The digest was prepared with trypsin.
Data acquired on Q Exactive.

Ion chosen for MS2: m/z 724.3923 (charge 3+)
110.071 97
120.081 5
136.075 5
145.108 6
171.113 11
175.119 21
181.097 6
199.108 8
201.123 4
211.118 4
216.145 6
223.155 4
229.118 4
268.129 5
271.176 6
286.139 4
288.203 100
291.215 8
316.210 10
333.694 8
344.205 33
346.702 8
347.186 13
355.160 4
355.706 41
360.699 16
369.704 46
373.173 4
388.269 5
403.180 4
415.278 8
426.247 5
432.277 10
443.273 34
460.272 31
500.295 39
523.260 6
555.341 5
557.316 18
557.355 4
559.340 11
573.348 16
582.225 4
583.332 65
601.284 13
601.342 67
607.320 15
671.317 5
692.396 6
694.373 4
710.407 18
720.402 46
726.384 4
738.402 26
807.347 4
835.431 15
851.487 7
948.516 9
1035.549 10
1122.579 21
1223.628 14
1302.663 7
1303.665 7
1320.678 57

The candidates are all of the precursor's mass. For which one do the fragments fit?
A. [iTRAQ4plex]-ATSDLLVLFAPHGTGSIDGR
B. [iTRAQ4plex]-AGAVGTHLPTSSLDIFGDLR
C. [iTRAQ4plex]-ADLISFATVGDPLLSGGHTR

Selected: B, [iTRAQ4plex]-AGAVGTHLPTSSLDIFGDLR.

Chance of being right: 99%
Labelled peaks:
- 110.07: H immonium
- 120.08: F immonium
- 145.11: intact tag
- 171.11: internal-AV
- 175.12: y1
- 181.10: internal-PT-H2O
- 199.11: internal-PT
- 201.12: internal-SL
- 216.15: b1
- 229.12: internal-LD
- 268.13: internal-PTS-H2O
- 271.18: y2-NH3
- 286.14: internal-PTS
- 288.20: y2
- 316.21: a3
- 344.21: b3
- 369.70: b7 2+
- 373.17: internal-PTSS
- 403.18: internal-SSLD
- 415.28: a4
- 426.25: b8 2+
- 443.27: b4
- 500.30: b5
- 573.35: a6
- 583.33: b6-H2O
- 601.28: internal-PTSSLD
- 601.34: b6
- 607.32: y5
- 710.41: a7
- 720.40: y6
- 726.38: b14 2+
- 738.40: b7
- 835.43: y7
- 851.49: b8
- 948.52: y8
- 1035.55: y9
- 1122.58: y10
- 1302.66: y12-H2O
- 1303.67: y12-H2O isotope
- 1320.68: y12